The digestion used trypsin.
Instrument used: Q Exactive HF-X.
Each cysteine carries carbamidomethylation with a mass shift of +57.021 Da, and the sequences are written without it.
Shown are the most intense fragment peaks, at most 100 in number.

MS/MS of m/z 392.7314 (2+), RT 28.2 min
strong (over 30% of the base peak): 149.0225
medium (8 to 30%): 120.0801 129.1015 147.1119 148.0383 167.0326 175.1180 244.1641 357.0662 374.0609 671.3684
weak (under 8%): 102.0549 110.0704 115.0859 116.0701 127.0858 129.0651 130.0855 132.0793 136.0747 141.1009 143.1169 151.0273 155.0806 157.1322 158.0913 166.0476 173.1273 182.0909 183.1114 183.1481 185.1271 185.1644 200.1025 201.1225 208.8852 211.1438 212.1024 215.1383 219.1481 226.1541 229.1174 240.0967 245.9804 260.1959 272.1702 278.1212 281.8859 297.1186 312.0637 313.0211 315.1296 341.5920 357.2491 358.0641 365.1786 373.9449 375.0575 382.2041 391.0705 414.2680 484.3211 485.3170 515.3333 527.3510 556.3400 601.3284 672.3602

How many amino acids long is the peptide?
Residue count: 8.

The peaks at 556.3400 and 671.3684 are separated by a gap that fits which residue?
A difference of 115.0284 is observed; it matches aspartate (D), residue mass 115.0269.

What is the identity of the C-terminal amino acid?
Lysine (K)

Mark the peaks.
[(147.1119, "y1"), (244.1641, "y2"), (357.2491, "y3"), (414.2680, "y4"), (556.3400, "y6"), (671.3684, "y7"), (229.1174, "b2"), (129.1015, "y1-H2O"), (130.0855, "y1-NH3"), (226.1541, "y2-H2O"), (201.1225, "a2")]

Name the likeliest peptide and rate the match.
IDAAGLPK, 0.99

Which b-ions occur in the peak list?
b2.

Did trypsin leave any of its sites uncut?
None.

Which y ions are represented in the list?
y1, y2, y3, y4, y6 and y7.

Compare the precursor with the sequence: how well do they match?
The deviation from the calculated m/z of 392.7318 is -1.0 ppm.